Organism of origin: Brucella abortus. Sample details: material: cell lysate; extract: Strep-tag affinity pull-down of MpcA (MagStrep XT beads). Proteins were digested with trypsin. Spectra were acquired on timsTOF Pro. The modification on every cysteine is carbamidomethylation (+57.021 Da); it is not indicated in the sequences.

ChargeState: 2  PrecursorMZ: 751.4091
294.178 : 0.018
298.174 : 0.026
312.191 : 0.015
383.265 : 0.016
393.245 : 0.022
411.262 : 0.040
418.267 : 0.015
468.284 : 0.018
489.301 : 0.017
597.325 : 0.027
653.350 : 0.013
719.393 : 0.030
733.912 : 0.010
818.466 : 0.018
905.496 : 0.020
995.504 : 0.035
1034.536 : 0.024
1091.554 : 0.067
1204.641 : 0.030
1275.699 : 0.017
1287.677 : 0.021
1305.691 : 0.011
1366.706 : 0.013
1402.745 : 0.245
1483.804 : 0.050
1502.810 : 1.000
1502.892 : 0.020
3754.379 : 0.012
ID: VPTLGESVTEATIGK [0.99]
Modified residues: none
Monoisotopic mass: 1500.8035 Da
Mass error: +0.1 ppm
Bond coverage: 10 of 14
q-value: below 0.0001
Organism: Brucella abortus
Measured neutral mass: 1500.804 Da
Residues whose order the peaks leave open: T9-E10, T12-K15
Interpreted peaks:
298.17: b3
312.19: int PTL
383.27: a4
393.25: b4-H2O
411.26: b4
418.27: y4
468.28: b5
489.30: y5
597.33: b6
653.35: y13++
719.39: y7
818.47: y8
905.50: y9
995.50: b10-H2O
1034.54: y10
1091.55: y11
1204.64: y12
1287.68: y13-H2O
1305.69: y13
1402.75: y14